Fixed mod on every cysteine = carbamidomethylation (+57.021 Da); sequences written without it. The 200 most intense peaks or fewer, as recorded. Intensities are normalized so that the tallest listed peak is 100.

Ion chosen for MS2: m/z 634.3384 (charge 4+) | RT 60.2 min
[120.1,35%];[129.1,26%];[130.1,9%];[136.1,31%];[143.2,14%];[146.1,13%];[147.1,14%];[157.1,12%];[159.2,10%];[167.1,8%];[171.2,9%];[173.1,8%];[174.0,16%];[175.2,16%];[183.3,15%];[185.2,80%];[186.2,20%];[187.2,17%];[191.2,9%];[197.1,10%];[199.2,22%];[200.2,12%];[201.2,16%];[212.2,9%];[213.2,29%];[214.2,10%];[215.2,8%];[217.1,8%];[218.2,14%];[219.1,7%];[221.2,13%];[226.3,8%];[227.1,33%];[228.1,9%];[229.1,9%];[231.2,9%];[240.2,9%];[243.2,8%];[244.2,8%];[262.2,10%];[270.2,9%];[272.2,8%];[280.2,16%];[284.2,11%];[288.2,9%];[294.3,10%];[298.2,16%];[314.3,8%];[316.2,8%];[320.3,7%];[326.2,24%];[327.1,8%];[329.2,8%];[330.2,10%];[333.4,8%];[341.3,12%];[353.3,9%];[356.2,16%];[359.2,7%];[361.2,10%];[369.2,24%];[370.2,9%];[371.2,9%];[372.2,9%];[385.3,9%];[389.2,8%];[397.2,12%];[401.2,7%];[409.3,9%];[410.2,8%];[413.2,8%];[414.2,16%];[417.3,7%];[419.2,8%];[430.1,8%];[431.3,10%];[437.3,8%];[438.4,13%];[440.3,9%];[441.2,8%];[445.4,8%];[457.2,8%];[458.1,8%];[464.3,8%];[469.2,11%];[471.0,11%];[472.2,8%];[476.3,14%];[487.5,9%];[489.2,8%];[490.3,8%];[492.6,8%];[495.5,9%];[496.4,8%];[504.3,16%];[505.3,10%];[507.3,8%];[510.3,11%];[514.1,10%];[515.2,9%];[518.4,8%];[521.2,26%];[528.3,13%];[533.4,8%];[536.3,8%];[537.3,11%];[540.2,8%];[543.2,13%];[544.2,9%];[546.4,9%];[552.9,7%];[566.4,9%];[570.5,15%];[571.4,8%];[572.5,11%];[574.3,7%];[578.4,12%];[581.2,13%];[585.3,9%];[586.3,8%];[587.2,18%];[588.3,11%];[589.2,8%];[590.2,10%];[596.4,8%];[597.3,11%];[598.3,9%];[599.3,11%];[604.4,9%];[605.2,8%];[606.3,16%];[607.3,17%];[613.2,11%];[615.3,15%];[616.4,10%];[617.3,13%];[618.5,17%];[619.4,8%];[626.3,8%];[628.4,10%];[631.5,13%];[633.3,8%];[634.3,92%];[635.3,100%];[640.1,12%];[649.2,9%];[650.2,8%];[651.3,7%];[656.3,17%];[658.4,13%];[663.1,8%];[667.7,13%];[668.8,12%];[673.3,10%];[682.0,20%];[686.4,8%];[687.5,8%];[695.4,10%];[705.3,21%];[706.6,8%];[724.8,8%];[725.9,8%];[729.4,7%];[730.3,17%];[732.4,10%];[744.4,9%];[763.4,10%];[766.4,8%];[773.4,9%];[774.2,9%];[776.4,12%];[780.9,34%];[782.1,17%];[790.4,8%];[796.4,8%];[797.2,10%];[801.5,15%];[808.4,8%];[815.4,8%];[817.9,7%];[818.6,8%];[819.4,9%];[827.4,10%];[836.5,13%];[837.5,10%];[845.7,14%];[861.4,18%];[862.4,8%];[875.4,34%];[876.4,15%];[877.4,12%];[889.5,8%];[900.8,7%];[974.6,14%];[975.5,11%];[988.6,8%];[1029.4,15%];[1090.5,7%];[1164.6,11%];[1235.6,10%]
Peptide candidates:
1. VIPSIAYTEPEVAW[Trp->Kynurenin]VGLTEKEAK, probability 0.90
Modifications: oxidation to kynurenine on W14
Elemental formula: C116H184N26O37
Theoretical neutral mass: 2533.3316 Da
Error: -2.8 ppm
Share of listed intensity explained: 17%
Bond coverage: 13 of 22
Source protein: Dihydrolipoyl dehydrogenase (lpdA, P0A9P2)
Protein positions: 346-368
Organism: Escherichia coli
Residues whose order the peaks leave open: V1-I2, P3-S4, A6-Y7, T8-E9, E11-V12, W14-V15, G16-L17, E19-E21
Fragment matches: 185.2 [a2], 780.9 [y14++ or b14++], 875.4 [y8], 136.1 [imm(Y)], 213.2 [b2], 129.1 [y1-H2O], 521.2 [y14+++], 705.3 [y6], 618.5 [y11++], 876.4 [y8 isotope], 974.6 [y9 or b9], 147.1 [y1], 218.2 [y2], 397.2 [b4], 510.3 [b5], 1164.6 [y10], 732.4 [y13++], 1235.6 [y11], 604.4 [y5], 744.4 [b7]

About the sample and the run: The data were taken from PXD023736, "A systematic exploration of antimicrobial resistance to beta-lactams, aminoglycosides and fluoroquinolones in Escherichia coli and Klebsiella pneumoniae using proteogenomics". Sample species: Escherichia coli. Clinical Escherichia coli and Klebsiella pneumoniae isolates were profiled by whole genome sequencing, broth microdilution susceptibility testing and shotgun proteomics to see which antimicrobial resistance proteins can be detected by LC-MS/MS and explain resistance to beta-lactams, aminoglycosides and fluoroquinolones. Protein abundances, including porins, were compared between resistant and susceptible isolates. The sample: material: cell pellet; medium: Mueller-Hinton II broth; time: overnight culture. Peptides were generated by digestion with trypsin. Note that the data were acquired on Orbitrap Fusion Lumos with HCD fragmentation. MS2 resolution: low (0.5 m/z tolerance).